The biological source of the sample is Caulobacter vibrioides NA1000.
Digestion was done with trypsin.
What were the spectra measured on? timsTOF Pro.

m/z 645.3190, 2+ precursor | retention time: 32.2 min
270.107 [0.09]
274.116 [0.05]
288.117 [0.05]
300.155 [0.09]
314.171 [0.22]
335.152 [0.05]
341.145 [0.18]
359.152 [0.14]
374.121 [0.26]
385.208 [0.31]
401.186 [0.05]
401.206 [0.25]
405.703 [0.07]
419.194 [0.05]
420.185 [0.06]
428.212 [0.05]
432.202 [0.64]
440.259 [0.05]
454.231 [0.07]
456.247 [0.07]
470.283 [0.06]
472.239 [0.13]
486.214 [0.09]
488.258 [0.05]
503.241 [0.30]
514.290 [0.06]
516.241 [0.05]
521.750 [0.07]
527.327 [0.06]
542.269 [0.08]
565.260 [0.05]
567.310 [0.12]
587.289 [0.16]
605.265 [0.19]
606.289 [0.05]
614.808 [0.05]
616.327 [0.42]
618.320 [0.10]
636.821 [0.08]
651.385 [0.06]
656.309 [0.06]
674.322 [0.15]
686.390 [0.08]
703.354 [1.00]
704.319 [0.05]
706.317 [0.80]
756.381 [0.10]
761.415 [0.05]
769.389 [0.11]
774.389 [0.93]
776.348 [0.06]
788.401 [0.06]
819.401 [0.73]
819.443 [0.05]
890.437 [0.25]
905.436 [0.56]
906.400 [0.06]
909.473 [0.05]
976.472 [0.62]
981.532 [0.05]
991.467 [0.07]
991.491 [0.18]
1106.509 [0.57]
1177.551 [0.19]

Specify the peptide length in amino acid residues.
12 residues long.

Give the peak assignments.
335.152 is y(2), 432.202 is y(3), 503.241 is y(4), 616.327 is y(5), 703.354 is y(6), 774.389 is y(7), 905.436 is y(8), 976.472 is y(9), 314.171 is b(3), 385.208 is b(4), 516.241 is b(5), 587.289 is b(6), 674.322 is b(7), 486.214 is y(4)-17, 756.381 is y(7)-18, 656.309 is b(7)-18, 769.389 is b(8)-18, 488.258 is a(5)

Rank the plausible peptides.
AEIAMASIAPC(+57.02)R (0.99)
Further peaks fit a co-eluting peptide: IADTALTWEDR (2+, m/z 645.82): 300.155 is b(3), 401.206 is b(4), 472.239 is b(5), 605.265 is y(4), 706.317 is y(5), 819.401 is y(6), 890.437 is y(7), 991.491 is y(8), 1106.509 is y(9), 1177.551 is y(10)